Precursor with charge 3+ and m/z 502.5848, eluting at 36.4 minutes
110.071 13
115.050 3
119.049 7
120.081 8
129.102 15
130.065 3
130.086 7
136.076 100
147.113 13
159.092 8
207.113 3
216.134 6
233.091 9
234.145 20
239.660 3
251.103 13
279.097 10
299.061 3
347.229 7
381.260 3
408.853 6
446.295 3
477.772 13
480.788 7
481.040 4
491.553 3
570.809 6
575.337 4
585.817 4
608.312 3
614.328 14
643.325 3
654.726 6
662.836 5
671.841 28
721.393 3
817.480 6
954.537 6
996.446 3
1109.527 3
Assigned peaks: 147.113 -> y1 +K; 234.145 -> y2 +S; 347.229 -> y3 +L; 446.295 -> y4 +V; 575.337 -> y5 +E; 817.480 -> y6 +K(gg); 954.537 -> y7 +H; 477.772 -> y7^2; 570.809 -> y8^2 +W; 614.328 -> y9^2 +S; 671.841 -> y10^2 +D; 279.097 -> b2 +YD; 129.102 -> y1-H2O; 130.086 -> y1-NH3; 216.134 -> y2-H2O; 662.836 -> y10-H2O^2; 251.103 -> a2; 608.312 -> HK(gg)EV internal; 110.071 -> Imm-H; 136.076 -> Imm-Y; 159.092 -> Imm-W
Suggested sequence: YDSWHK(gg)EVLSK
Estimated confidence: 99%
PTMs: a diglycine remnant of ubiquitin on K6
Theoretical neutral mass: 1504.7310 Da
Precursor mass error: +1.0 ppm
Backbone bonds with an ion: 10 of 10
Residues the ladder does not order: none

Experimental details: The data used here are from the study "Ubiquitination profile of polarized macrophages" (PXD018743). Source organism: Mus musculus. Urea lysis, DTT reduction, iodoacetamide alkylation, trypsin digestion, C18 desalting, K-ε-GG antibody enrichment (PTMScan); nanoLC on 30 cm C18 column, Q Exactive Plus data-dependent top 10, positive mode. Conditions of this sample: material: macrophages; treatment: lipopolysaccharide; extract: K-ε-GG ubiquitin remnant peptide enrichment. The enzyme used for digestion was trypsin. Fragmentation technique: HCD.